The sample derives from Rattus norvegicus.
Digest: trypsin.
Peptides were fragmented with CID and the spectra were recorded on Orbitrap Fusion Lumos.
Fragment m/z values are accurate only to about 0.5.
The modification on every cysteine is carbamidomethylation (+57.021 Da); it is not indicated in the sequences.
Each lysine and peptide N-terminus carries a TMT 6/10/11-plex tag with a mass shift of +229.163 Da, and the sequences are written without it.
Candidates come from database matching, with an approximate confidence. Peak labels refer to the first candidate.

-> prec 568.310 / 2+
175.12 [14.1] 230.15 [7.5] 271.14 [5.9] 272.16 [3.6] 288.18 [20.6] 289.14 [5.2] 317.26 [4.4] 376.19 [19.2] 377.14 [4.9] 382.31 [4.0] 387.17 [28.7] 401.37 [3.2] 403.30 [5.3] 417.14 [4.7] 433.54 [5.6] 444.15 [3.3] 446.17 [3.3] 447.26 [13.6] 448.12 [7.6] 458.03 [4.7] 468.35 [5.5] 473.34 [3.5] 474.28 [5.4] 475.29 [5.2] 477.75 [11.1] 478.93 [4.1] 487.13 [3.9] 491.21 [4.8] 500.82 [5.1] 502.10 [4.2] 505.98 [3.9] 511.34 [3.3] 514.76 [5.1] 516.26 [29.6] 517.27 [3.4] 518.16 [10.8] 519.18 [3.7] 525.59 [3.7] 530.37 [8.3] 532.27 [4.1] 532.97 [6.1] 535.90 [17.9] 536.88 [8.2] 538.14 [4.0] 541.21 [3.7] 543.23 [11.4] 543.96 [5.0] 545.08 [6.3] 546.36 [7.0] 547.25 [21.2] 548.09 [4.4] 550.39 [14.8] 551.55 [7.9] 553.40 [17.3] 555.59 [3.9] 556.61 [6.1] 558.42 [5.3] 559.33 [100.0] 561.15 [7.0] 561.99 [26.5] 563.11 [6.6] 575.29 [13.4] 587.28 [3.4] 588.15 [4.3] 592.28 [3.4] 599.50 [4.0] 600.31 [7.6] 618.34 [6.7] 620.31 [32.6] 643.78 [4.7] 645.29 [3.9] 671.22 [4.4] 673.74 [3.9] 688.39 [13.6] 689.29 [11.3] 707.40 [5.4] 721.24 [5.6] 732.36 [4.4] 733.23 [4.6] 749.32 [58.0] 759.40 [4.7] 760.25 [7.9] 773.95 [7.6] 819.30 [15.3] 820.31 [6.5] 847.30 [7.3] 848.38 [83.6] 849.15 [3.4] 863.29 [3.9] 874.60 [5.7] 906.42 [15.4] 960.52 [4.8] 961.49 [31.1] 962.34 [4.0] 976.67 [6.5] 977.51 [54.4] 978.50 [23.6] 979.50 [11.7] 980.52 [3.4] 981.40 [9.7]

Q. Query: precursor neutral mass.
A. The m/z less the proton mass (1.00728), all multiplied by 2, is 1134.605 Da.

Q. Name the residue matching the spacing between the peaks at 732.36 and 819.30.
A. They sit 86.94 apart, and that matches serine (S) (residue mass 87.03).

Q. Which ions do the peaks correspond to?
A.
- 559.33: parent-H2O++
- 848.38: b6+
- 749.32: b5+
- 620.31: b4+
- 961.49: b7+
- 516.26: y4+
- 387.17: y3+
- 288.18: y2+
- 376.19: a2+
- 819.30: y7+
- 175.12: y1+
- 820.31: y7+ M+1
- 271.14: y2-NH3+
- 491.21: b3+
- 317.26: b1+
- 732.36: y6+
- 962.34: b7+ M+1
- 645.29: y5+
- 517.27: y4+ M+1

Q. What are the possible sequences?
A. SSSEEVLR
Estimated confidence: 99%

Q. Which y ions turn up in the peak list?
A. y1, y2, y3, y4, y5, y6 and y7.

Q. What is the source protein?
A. Disheveled-associated activator of morphogenesis 1 (Daam1, A0A8I6GM04), residues 799 to 806.

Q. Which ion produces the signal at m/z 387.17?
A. m/z 387.17 corresponds to y3+, i.e. the last 3 residues (VLR), charge 1+.

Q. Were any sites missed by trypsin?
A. No, none.